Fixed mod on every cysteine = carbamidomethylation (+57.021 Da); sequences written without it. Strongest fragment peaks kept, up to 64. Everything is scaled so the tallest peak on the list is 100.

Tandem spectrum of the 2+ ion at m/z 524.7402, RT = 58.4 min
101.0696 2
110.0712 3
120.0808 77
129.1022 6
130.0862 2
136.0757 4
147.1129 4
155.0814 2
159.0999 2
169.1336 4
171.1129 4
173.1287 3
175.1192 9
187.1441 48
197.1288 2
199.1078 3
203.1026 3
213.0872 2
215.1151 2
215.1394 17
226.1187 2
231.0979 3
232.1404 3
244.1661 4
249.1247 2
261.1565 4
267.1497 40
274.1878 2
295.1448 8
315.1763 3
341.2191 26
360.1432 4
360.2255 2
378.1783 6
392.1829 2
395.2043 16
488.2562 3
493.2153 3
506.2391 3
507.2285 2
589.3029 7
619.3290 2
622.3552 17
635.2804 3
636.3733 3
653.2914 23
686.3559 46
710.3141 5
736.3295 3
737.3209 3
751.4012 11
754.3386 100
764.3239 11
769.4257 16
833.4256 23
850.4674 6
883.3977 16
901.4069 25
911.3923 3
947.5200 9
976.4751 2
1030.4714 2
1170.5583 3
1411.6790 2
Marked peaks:
175.12: y1
232.14: y2
395.20: y3
653.29: y5
754.34: y6
901.41: y7
295.14: b2
215.12: y2-17
506.24: y4-18
635.28: y5-18
736.33: y6-18
883.40: y7-18
378.18: b3-18
507.23: b4-18
267.15: a2
203.10: internal TE-28
213.09: internal TE-18
231.10: internal TE
249.12: internal FT
360.14: internal TEE
120.08: imm. F
136.08: imm. Y
What it could be:
* FFTEEYGR - very strong, 99%
Modifications: none
Chemical formula: C49H65N11O15
Error: -0.3 ppm
Source protein: Annexin (g.32834, A0A1B6FG98)
Location: 57-64
Order taken from the database: none
Probably co-isolated: TIFPTM(+15.99)PPK, 2+, precursor 524.28. Ions: y1 147.11, b2 215.14, y2 244.17, y3 341.22, y4 488.26, y5 589.30, y6 686.36, y7 833.43

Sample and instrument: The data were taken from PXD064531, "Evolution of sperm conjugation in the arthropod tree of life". Experimental condition: organism: Cuerna striata; material: spermatostyles (pooled from several males); extract: SDS-PAGE gel slice, in-gel tryptic digest; fraction: gel slice 3. The digestion used trypsin. Spectra from Orbitrap Fusion Lumos.